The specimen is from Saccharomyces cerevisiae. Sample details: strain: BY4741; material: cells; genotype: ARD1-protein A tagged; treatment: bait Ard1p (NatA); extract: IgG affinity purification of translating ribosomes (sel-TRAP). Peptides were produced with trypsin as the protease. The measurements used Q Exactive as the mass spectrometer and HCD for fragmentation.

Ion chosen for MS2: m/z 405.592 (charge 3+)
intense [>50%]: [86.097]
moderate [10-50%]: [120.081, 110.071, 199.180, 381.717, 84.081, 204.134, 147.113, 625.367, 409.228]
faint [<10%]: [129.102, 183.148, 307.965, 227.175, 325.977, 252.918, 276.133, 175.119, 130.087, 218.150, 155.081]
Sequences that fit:
1. ILLLHGPPGIGK (confidence 0.90)
Molecular formula: C58H99N15O13
Theoretical neutral mass: 1213.7547 Da
Explained intensity: 74%
Bonds covered: 5 of 11
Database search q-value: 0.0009
Source protein: Chromosome transmission fidelity protein 18 (CTF18, P49956)
Species: Saccharomyces cerevisiae
Peak labels: 84.08 -> immonium K-NH3; 86.10 -> immonium L/I; 110.07 -> immonium H; 129.10 -> y1-H2O; 130.09 -> y1-NH3; 147.11 -> y1; 155.08 -> internal GP; 199.18 -> a2; 204.13 -> y2; 227.18 -> b2; 381.72 -> y8++; 625.37 -> y7